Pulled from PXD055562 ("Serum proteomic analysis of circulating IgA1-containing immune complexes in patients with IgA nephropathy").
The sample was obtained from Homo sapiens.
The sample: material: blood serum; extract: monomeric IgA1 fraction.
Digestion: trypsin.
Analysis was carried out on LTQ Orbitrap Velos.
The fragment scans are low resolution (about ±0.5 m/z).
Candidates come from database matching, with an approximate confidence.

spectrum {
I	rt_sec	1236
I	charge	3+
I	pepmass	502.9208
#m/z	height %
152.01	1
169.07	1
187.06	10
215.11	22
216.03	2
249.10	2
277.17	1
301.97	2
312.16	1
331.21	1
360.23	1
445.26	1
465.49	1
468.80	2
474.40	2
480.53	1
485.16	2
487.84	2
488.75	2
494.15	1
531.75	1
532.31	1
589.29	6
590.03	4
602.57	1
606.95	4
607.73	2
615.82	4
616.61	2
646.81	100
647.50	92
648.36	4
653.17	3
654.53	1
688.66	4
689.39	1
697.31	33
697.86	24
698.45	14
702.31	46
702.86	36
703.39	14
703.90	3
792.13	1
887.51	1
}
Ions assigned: y5 = 589.29 | y8^2+ +ETQ = 474.40 | y12^2+ = 653.17 | y13^2+ +S = 697.31
Putative peptide: NSEAASETQTKGKR (probable)
Modifications: none
Formula: C59H103N21O25
Cleavages seen: 4 of 13
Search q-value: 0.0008